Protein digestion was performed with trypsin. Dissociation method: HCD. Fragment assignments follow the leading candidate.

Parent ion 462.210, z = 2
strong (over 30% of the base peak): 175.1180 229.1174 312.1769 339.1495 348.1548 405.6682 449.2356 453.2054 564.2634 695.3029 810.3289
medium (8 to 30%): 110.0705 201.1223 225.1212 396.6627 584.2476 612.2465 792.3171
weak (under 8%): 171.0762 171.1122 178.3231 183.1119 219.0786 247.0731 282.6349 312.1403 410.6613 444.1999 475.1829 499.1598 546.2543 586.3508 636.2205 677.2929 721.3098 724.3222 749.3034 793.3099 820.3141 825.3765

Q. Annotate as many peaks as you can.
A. y6 = 810.3289, y6++ = 405.6682, y3 = 449.2356, y5 = 695.3029, prec-H2O++ = 453.2054, y5++ = 348.1548, y1 = 175.1180, y4 = 564.2634, y2 = 312.1769, b2 = 229.1174, y5-H2O++ = 339.1495, y6-H2O++ = 396.6627, a2 = 201.1223, y6-H2O = 792.3171, b5 = 612.2465, immonium H = 110.0705, a5 = 584.2476, b6 = 749.3034, DM-CO internal = 219.0786, a6 = 721.3098, y6-NH3 = 793.3099, y4++ = 282.6349, b4 = 475.1829, y5-H2O = 677.2929, DM internal = 247.0731, DMDH internal = 499.1598, y4-H2O = 546.2543

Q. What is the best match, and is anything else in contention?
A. IDMDHHR - 0.99

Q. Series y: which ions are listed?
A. y1, y2, y3, y4, y5 and y6.

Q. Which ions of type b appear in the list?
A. b2, b4, b5 and b6.

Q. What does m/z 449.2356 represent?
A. The identity of the m/z 449.2356 peak is y3: the last 3 residues (HHR), charge 1+.

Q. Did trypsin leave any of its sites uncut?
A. No missed cleavages.